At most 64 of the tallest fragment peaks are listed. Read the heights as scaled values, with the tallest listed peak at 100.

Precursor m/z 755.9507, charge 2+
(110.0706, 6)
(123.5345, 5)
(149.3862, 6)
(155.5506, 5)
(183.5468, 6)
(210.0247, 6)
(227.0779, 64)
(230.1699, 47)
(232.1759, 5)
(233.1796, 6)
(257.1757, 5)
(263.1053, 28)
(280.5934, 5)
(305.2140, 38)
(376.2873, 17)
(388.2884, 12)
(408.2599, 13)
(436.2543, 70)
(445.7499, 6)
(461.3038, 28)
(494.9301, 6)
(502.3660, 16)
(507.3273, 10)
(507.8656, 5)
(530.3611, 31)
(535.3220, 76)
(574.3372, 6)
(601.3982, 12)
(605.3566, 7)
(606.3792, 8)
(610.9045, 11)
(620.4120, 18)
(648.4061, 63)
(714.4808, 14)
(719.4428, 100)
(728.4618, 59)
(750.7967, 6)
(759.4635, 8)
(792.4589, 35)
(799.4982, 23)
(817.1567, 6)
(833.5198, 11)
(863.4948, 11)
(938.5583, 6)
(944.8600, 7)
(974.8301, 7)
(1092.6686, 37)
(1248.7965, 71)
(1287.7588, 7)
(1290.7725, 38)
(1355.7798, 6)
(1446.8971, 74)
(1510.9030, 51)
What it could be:
* (tmtpro)-MVIAPK(tmtpro)PM(ox): medium, 75%
* (tmtpro)-MVIAPK(tmtpro)P(ox)M: very low, 20%
Localization is not certain.
Peak labels, assuming the first: y2 = 263.1053; tag ion = 305.2140; a1 = 408.2599; b1 = 436.2543; int(PK(tmtpro)-CO) = 502.3660; a2 = 507.3273; int(PK(tmtpro)) = 530.3611; b2 = 535.3220; int(APK(tmtpro)) = 601.3982; a3 = 620.4120; b3 = 648.4061; int(IAPK(tmtpro)) = 714.4808; b4 = 719.4428; y4-CH4SO = 728.4618; y4 = 792.4589; y5-CH4SO = 799.4982; y5 = 863.4948; b6 = 1248.7965; p = 1510.9030

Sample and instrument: Digested with trypsin. The spectra were recorded on Orbitrap Exploris 480. Processing: isotope clusters collapsed and converted to charge 1; other peaks left as measured.